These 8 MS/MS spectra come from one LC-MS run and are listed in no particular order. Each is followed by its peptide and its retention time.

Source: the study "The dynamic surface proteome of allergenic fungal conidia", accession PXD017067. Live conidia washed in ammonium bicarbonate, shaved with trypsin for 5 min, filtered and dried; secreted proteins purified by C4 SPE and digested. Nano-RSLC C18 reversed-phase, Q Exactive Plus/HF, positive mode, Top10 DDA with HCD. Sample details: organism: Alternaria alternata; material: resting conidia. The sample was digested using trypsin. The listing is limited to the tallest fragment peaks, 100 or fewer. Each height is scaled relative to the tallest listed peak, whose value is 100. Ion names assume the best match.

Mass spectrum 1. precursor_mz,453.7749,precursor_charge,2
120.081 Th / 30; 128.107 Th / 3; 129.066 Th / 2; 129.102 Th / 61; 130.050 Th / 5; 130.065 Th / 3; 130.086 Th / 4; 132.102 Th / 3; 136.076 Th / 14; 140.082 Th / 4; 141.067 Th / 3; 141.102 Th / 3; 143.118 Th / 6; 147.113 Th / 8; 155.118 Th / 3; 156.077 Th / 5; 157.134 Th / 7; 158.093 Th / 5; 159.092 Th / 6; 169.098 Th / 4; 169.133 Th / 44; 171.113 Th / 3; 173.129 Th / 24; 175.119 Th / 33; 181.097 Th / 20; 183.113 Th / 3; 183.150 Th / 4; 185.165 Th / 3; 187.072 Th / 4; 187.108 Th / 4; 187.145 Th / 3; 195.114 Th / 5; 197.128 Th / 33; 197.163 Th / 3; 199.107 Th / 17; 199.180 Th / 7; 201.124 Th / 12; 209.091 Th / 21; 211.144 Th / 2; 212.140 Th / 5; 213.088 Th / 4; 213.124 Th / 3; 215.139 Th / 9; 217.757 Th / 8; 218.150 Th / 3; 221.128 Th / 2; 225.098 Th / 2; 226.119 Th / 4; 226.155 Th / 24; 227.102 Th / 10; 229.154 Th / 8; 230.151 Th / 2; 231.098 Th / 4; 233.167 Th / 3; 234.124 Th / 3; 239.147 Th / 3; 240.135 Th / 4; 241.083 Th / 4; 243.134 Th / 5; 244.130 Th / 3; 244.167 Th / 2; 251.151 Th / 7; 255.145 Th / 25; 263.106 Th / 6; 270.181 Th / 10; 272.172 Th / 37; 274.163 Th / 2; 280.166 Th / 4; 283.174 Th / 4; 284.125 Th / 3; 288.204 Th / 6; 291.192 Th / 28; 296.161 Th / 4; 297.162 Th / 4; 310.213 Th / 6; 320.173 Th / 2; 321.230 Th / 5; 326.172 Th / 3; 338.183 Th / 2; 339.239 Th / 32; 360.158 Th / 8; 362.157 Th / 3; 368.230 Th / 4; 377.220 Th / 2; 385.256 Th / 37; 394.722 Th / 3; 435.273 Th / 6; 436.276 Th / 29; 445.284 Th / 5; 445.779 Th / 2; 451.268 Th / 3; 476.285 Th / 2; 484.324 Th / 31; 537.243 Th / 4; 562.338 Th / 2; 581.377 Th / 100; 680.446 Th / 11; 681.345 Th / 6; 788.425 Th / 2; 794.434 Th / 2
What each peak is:
m/z 581.377: y5
m/z 272.172: y2
m/z 385.256: y3
m/z 175.119: y1
m/z 484.324: y4
m/z 291.192: y5++
m/z 255.145: y2-NH3
m/z 209.091: b2-H2O
m/z 199.107: a2
m/z 680.446: y6
m/z 227.102: b2
m/z 310.213: internal PVI
m/z 158.093: y1-NH3
m/z 368.230: y3-NH3
m/z 326.172: b3
First choice: EPVPVIPR, confident, 99%
RT (min): 26.2

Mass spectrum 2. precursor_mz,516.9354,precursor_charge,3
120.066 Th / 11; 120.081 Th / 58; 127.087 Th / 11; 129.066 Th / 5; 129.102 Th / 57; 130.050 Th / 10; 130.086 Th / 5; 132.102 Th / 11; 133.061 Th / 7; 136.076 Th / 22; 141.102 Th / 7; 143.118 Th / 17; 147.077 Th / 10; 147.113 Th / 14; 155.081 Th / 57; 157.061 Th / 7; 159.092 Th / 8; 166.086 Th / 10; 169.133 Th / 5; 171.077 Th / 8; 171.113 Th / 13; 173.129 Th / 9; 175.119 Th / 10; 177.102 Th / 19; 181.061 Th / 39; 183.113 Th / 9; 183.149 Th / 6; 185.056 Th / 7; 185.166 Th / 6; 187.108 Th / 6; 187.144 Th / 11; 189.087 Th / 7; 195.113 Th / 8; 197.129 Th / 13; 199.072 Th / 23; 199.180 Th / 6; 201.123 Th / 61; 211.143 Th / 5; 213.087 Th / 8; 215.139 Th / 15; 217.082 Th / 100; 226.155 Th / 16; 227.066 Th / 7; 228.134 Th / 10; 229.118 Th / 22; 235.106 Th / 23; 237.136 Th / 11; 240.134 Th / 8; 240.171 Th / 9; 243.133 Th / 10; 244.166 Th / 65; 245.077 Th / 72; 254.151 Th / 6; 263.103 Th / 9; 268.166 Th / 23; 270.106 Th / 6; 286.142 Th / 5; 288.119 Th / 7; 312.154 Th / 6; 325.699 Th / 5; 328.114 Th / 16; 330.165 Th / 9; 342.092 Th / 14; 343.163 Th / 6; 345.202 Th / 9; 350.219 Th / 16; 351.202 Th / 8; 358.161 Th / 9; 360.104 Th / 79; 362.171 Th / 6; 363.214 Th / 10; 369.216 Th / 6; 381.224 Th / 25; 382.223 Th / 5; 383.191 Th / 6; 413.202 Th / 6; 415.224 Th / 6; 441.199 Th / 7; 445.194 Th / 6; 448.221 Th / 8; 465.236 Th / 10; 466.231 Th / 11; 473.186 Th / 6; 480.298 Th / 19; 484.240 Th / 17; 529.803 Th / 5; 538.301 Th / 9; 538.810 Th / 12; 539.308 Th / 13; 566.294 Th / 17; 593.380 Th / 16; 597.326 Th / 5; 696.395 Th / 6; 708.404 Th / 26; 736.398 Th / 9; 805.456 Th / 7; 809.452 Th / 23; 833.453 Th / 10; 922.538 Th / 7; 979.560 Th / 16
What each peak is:
m/z 217.082: a2
m/z 360.104: b3
m/z 245.077: b2
m/z 244.166: y2
m/z 129.102: y1-H2O
m/z 708.404: y6
m/z 381.224: y3
m/z 268.166: internal IPG
m/z 809.452: y7
m/z 480.298: y4
m/z 484.240: internal PGLTD
m/z 979.560: y9
m/z 350.219: internal IVH
m/z 226.155: y2-H2O
m/z 593.380: y5
m/z 147.113: y1
m/z 342.092: b3-H2O
m/z 539.308: y10++ M+1
m/z 538.810: y10++
m/z 363.214: y3-H2O
m/z 358.161: internal EDI
m/z 330.165: internal LTD
m/z 922.538: y8
m/z 227.066: b2-H2O
m/z 445.194: a4
m/z 383.191: internal DIPG
m/z 473.186: b4
m/z 369.216: internal PGLT
m/z 312.154: internal LTD-H2O
m/z 529.803: y10-H2O++
m/z 130.086: y1-NH3
m/z 597.326: internal PGLTDI
First choice: DEDIPGLTDIVHPK, confident, 99%
RT (min): 39.7

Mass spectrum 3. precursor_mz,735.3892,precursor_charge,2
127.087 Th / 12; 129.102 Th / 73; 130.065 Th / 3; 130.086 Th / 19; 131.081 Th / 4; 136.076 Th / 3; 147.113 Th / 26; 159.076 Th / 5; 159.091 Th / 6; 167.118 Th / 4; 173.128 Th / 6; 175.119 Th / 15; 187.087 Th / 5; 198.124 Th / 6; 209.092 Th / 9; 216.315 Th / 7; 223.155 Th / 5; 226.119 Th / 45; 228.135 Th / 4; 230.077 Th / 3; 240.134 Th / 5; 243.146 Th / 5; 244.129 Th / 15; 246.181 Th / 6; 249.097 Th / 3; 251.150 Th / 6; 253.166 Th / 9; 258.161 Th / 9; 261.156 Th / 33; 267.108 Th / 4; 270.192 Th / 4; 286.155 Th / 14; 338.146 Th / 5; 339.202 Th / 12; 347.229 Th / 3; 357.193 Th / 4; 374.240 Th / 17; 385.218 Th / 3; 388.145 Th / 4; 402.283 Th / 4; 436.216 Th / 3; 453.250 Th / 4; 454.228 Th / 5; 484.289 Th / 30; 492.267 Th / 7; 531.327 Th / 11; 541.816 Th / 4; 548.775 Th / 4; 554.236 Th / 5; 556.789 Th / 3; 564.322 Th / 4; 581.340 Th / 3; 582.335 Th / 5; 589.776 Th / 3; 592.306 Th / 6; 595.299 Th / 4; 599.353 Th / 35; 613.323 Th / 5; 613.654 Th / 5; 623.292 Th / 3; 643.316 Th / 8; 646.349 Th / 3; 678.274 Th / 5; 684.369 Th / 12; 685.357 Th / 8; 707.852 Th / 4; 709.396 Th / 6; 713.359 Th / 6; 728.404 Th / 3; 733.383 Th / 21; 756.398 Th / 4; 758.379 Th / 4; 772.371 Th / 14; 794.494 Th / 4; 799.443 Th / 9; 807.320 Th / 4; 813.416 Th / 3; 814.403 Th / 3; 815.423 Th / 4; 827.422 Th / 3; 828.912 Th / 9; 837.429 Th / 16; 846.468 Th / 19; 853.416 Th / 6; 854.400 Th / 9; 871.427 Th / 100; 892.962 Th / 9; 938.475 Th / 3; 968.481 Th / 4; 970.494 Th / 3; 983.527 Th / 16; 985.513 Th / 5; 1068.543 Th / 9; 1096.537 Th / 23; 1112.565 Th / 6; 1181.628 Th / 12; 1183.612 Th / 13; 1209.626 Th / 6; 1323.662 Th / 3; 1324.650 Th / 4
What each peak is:
m/z 871.427: b8
m/z 129.102: y1-H2O
m/z 599.353: y5
m/z 261.156: y2
m/z 484.289: y4-H2O
m/z 147.113: y1
m/z 1096.537: b10
m/z 130.086: y1-NH3
m/z 374.240: y3
m/z 244.129: y2-NH3
m/z 1181.628: a11
m/z 339.202: internal PQL
m/z 854.400: b8-NH3
m/z 1068.543: a10
m/z 643.316: b6
m/z 1209.626: b11
m/z 853.416: b8-H2O
m/z 454.228: internal LDPQ
m/z 159.076: b2
m/z 243.146: y2-H2O
m/z 968.481: b9
m/z 756.398: b7
m/z 541.816: y9++
m/z 388.145: b4
m/z 131.081: a2
m/z 548.775: b10++
m/z 436.216: b8++
m/z 385.218: internal RLD
m/z 728.404: a7
m/z 1323.662: b12
First choice: GTNDVRLDPQLNK, confident, 99%
RT (min): 20.2

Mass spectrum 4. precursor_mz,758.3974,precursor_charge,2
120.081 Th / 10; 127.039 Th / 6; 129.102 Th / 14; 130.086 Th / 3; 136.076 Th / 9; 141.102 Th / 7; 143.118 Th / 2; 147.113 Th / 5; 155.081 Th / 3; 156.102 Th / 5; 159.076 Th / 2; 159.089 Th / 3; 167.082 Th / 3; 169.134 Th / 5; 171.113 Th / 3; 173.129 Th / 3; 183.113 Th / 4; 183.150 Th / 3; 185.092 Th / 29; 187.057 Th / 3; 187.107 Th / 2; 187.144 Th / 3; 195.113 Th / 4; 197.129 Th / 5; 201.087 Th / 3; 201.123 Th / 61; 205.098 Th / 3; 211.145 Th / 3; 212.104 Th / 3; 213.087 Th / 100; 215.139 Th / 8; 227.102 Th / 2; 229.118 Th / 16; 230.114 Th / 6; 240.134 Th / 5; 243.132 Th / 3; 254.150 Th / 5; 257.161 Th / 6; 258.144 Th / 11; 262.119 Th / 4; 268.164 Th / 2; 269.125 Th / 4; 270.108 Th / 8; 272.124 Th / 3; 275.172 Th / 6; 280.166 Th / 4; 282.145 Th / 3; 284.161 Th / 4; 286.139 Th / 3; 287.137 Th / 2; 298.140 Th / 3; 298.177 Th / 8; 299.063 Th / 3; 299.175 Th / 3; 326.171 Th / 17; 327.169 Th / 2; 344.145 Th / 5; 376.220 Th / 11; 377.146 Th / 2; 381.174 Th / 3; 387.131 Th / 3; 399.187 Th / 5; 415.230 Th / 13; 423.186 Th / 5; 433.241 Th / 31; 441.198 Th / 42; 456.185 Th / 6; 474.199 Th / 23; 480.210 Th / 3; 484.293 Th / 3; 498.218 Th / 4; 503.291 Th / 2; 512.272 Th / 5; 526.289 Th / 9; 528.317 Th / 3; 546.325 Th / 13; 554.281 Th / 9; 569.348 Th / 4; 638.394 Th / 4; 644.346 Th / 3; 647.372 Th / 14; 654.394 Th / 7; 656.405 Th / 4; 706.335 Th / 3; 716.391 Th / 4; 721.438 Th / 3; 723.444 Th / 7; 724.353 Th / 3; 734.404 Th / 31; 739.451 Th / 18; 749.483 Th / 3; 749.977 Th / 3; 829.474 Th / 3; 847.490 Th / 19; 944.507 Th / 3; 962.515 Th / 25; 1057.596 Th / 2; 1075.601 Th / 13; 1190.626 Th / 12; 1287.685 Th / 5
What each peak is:
m/z 213.087: internal PD
m/z 201.123: a2
m/z 441.198: b4
m/z 433.241: y4
m/z 734.404: y7
m/z 185.092: internal PD-CO
m/z 962.515: y9
m/z 847.490: y8
m/z 326.171: b3
m/z 229.118: b2
m/z 129.102: y1-H2O
m/z 647.372: y6
m/z 1075.601: y10
m/z 546.325: y5
m/z 415.230: y4-H2O
m/z 1190.626: y11
m/z 258.144: y2-NH3
m/z 376.220: y3
m/z 526.289: a5
m/z 554.281: b5
m/z 298.177: a3
m/z 215.139: internal TI
m/z 275.172: y2
m/z 230.114: internal TQ
m/z 257.161: y2-H2O
m/z 197.129: internal TI-H2O
m/z 147.113: y1
m/z 423.186: b4-H2O
m/z 344.145: internal DID
m/z 1287.685: y12
m/z 716.391: y7-H2O
m/z 269.125: internal GTQ-H2O
m/z 130.086: y1-NH3
m/z 171.113: internal IG
m/z 211.145: internal IP
m/z 183.150: internal IP-CO
m/z 944.507: y9-H2O
m/z 644.346: y12++
m/z 528.317: y5-H2O
m/z 187.144: internal TI-CO
m/z 829.474: y8-H2O
m/z 212.104: internal TQ-H2O
m/z 143.118: internal IG-CO
m/z 159.076: internal GT
m/z 287.137: internal GTQ
m/z 1057.596: y10-H2O
First choice: DIPDIDLSTIGTQK, confident, 99%
RT (min): 43.7

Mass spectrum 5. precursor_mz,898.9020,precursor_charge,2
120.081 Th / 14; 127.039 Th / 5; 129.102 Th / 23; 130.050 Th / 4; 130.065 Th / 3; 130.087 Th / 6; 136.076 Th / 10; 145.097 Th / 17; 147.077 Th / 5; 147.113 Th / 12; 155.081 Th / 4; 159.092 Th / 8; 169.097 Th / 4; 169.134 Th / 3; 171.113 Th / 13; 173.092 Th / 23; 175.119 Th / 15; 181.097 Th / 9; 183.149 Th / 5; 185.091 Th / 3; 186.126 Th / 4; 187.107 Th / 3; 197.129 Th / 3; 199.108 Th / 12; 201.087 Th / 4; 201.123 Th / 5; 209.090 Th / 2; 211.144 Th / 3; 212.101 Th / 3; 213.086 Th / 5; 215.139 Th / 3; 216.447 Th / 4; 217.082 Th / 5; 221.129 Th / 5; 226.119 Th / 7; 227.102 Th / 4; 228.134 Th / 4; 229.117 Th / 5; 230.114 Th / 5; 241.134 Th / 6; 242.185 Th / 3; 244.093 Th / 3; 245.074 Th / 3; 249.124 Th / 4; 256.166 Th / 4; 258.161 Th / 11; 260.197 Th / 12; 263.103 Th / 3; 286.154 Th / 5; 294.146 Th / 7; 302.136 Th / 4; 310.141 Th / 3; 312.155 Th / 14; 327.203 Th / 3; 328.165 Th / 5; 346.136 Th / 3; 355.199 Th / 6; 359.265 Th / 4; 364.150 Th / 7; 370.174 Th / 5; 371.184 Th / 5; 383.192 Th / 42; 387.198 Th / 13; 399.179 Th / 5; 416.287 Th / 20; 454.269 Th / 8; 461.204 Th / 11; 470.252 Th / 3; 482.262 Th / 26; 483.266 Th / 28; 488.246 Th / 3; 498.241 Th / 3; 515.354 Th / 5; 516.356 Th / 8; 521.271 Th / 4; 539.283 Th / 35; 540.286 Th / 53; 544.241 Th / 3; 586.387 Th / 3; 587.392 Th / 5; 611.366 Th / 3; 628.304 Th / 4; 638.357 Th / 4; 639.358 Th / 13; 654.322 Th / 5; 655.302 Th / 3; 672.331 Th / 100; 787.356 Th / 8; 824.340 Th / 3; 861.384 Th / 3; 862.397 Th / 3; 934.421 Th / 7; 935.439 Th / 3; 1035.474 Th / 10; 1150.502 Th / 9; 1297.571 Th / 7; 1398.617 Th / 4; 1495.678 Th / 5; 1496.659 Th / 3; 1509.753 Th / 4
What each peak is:
m/z 672.331: y6
m/z 383.192: internal PSTP
m/z 173.092: b2
m/z 145.097: a2
m/z 175.119: y1
m/z 120.081: imm. F
m/z 387.198: y3
m/z 461.204: internal PTFD
m/z 1035.474: y9
m/z 1150.502: y10
m/z 787.356: y7
m/z 1297.571: y11
m/z 364.150: internal TFD
m/z 934.421: y8
m/z 370.174: y3-NH3
m/z 1495.678: y13
m/z 654.322: y6-H2O
m/z 1398.617: y12
m/z 155.081: b2-H2O
m/z 302.136: b3
m/z 488.246: y4
m/z 655.302: y6-NH3
First choice: TAEPTFDTFDPSTPDR, confident, 99%
RT (min): 36.7

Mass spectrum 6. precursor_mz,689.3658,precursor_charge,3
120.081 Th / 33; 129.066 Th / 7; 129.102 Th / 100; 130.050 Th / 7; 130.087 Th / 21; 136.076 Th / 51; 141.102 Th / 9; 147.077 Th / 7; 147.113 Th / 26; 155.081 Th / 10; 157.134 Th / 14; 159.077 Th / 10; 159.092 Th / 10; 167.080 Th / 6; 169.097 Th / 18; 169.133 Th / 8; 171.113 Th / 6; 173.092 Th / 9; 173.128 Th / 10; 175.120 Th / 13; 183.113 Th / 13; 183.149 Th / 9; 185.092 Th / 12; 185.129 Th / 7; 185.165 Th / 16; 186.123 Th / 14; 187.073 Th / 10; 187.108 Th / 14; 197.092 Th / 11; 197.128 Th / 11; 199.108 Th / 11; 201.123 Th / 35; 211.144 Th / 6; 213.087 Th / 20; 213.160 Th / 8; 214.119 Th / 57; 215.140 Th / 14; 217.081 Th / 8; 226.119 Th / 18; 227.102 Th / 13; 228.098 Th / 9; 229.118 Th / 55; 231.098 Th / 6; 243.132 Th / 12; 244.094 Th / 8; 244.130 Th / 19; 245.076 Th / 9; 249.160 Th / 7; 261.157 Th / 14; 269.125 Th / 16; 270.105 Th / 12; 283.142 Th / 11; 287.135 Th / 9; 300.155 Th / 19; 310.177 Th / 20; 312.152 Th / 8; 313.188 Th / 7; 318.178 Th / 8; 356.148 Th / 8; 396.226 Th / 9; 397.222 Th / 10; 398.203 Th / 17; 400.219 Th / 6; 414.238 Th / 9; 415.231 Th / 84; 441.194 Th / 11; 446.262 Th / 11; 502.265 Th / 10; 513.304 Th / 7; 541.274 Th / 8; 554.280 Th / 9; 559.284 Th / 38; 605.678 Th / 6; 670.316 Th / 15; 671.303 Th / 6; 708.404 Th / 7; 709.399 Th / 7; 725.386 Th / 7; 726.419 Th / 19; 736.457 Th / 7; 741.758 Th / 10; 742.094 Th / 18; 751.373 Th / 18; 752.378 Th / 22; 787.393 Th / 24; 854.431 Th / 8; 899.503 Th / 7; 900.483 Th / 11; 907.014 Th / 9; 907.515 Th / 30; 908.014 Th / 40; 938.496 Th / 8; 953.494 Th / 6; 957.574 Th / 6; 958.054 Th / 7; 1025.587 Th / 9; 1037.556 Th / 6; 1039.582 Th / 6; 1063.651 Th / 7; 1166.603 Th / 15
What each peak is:
m/z 129.102: y1-H2O
m/z 415.231: y4
m/z 214.119: b2
m/z 559.284: y6
m/z 147.113: y1
m/z 787.393: y8
m/z 130.087: y1-NH3
m/z 244.130: y2-NH3
m/z 726.419: b7
m/z 398.203: y4-NH3
m/z 269.125: internal PGN
m/z 1166.603: b11
m/z 670.316: y7-H2O
m/z 186.123: a2
m/z 261.157: y2
m/z 197.092: b2-NH3
m/z 900.483: y9
m/z 397.222: y4-H2O
m/z 502.265: y5
m/z 414.238: internal GDKL
m/z 554.280: internal PDVEL
m/z 541.274: y6-H2O
m/z 318.178: y3
m/z 938.496: b9
m/z 313.188: b3
m/z 709.399: b7-NH3
m/z 708.404: b7-H2O
m/z 671.303: y7-NH3
m/z 400.219: internal VGDK
m/z 1037.556: b10
First choice: VNVGDKLPDVELVEGSPGNK, confident, 99%
RT (min): 35.9

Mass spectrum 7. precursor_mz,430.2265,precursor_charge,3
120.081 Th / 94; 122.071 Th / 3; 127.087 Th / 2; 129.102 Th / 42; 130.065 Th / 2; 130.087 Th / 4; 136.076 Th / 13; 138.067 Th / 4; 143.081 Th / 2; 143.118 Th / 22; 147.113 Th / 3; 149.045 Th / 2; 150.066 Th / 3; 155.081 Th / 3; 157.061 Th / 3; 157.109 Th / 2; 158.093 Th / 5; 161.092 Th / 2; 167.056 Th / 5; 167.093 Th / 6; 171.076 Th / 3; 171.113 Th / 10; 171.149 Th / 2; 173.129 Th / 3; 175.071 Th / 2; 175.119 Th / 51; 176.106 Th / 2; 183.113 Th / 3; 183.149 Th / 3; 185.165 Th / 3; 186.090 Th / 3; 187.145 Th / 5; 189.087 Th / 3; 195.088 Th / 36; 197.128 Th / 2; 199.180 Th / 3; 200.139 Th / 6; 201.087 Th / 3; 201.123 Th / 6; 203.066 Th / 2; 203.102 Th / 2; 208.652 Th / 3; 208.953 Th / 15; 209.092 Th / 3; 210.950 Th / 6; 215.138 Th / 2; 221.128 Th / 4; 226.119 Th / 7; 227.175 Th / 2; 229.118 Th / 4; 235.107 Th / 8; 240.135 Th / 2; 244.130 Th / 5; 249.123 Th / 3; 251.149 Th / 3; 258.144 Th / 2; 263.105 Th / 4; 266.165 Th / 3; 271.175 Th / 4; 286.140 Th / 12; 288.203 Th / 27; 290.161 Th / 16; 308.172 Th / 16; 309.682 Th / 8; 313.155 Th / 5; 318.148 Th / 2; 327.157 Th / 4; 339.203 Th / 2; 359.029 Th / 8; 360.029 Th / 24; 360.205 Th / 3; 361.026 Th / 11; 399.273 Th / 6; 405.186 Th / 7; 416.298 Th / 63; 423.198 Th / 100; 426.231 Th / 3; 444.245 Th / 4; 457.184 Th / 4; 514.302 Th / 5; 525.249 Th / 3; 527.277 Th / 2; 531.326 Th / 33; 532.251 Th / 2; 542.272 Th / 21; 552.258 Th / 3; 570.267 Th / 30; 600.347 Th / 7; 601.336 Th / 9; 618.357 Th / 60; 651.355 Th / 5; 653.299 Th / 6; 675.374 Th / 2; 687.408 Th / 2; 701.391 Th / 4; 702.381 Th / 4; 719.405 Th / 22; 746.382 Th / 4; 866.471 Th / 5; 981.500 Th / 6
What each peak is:
m/z 423.198: b4
m/z 120.081: imm. F
m/z 416.298: y3
m/z 618.357: y5
m/z 175.119: y1
m/z 195.088: b2
m/z 531.326: y4
m/z 570.267: b5
m/z 288.203: y2
m/z 143.118: internal GL-CO
m/z 719.405: y6
m/z 542.272: a5
m/z 290.161: b3-H2O
m/z 308.172: b3
m/z 286.140: internal GLD
m/z 171.113: internal GL
m/z 601.336: y5-NH3
m/z 309.682: y5++
m/z 235.107: internal DF-CO
m/z 600.347: y5-H2O
m/z 405.186: b4-H2O
m/z 200.139: y3-NH3++
m/z 981.500: y8
m/z 201.123: internal LD-CO
m/z 399.273: y3-NH3
m/z 167.093: a2
m/z 653.299: b6-H2O
m/z 514.302: y4-NH3
m/z 866.471: y7
m/z 244.130: internal DK
m/z 158.093: y1-NH3
m/z 701.391: y6-H2O
m/z 263.105: internal DF
m/z 444.245: internal SDKL
m/z 327.157: b6-H2O++
m/z 271.175: y2-NH3
m/z 229.118: internal LD
m/z 221.128: internal FT-CO
m/z 702.381: y6-NH3
m/z 266.165: y4++
m/z 171.076: internal TS-H2O
m/z 360.205: y6++
m/z 208.652: y3++
m/z 189.087: internal TS
m/z 552.258: b5-H2O
m/z 249.123: internal FT
m/z 203.066: internal SD
m/z 161.092: internal TS-CO
m/z 157.109: y1-H2O
m/z 175.071: internal SD-CO
First choice: HGLDFTSDKLR, confident, 99%
RT (min): 20.4

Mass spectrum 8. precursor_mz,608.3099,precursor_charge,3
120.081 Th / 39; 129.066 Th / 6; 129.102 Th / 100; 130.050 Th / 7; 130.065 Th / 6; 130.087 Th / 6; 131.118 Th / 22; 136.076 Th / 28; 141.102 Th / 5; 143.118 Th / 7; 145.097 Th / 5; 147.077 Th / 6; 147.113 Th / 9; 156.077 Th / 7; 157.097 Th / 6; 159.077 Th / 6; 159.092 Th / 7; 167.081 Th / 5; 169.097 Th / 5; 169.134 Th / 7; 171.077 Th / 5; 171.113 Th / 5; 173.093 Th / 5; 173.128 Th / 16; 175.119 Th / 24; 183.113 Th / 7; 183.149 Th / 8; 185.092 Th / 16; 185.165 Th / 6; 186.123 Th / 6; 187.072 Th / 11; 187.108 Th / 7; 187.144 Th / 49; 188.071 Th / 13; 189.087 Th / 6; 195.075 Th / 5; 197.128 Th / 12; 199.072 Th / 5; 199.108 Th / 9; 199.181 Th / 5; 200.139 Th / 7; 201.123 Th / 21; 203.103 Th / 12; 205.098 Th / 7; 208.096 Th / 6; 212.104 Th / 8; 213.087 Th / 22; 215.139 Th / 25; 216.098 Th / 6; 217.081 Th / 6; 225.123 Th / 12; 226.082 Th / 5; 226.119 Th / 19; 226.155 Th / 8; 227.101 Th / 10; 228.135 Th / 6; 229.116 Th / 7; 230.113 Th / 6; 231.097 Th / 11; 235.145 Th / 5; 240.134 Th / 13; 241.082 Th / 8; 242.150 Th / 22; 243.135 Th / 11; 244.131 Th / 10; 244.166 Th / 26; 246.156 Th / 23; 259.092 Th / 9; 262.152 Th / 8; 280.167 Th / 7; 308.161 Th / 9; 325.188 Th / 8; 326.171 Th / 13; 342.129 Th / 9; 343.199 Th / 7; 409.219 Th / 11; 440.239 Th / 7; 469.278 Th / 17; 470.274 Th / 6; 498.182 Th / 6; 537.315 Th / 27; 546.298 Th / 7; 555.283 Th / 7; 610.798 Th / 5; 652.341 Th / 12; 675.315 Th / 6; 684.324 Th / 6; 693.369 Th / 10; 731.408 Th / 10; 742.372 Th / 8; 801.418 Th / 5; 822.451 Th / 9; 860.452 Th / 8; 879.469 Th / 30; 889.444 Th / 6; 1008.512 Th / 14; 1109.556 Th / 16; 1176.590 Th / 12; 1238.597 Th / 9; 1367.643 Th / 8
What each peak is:
m/z 120.081: imm. F
m/z 879.469: y8
m/z 537.315: y4
m/z 175.119: y1
m/z 242.150: b2
m/z 1109.556: y10
m/z 1008.512: y9
m/z 326.171: b3-NH3
m/z 652.341: y5
m/z 225.123: b2-NH3
m/z 409.219: y3
m/z 822.451: y7
m/z 1238.597: y11
m/z 1367.643: y12
m/z 262.152: y2
m/z 325.188: b3-H2O
m/z 440.239: y8++
m/z 555.283: y10++
m/z 343.199: b3
m/z 675.315: y12-H2O++
m/z 684.324: y12++
m/z 228.135: internal GGL
m/z 610.798: y11-H2O++
First choice: IQTIEETEGGLDKFSR, confident, 99%
RT (min): 30.9